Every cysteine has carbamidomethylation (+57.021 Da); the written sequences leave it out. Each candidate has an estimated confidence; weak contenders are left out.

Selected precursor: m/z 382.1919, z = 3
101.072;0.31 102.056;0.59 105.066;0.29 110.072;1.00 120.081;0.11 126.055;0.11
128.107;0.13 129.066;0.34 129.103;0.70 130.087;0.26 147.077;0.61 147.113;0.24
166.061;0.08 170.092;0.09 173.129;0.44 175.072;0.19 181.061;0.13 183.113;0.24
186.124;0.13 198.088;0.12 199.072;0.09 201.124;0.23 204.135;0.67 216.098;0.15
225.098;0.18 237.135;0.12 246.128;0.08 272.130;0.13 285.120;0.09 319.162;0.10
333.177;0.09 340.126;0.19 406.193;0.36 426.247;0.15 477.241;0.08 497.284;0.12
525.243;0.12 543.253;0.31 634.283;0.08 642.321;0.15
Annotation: 147.113 y1 | 204.135 y2 | 319.162 y3 | 406.193 y4 | 543.253 y5 | 272.130 y5++ | 642.321 y6 | 175.072 b2 | 129.103 y1-H2O | 130.087 y1-NH3 | 186.124 y2-H2O | 525.243 y5-H2O | 477.241 y9-NH3++ | 285.120 b3-H2O | 147.077 a2 | 173.129 int. SL-CO | 183.113 int. SL-H2O | 198.088 int. SQ-H2O | 201.124 int. SL | 216.098 int. SQ | 225.098 int. HS | 237.135 int. VH | 340.126 int. HSD | 101.072 Imm-Q | 110.072 Imm-H
Hits:
  SSQSLVHSDGK 0.99
Mods: none; Formula: C46H77N15O19; Monoisotopic mass: 1143.5520 Da; Precursor mass error: +1.6 ppm; Bonds covered: 7 of 10; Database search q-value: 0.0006; Residues whose order the peaks leave open: Q3-L5

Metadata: The sample was obtained from Rattus norvegicus. The study defines the protein composition of scent marks deposited by female rats and compares it with voided urine and clitoral gland extracts to identify the tissue origin of scent proteins. Samples come from Brown Norway and Wistar Han laboratory females and from wild-caught females, and were analysed by label-free quantitative proteomics. Experimental condition: method: nanoLC-MS/MS, data-dependent acquisition, label-free. Protein cleavage by trypsin.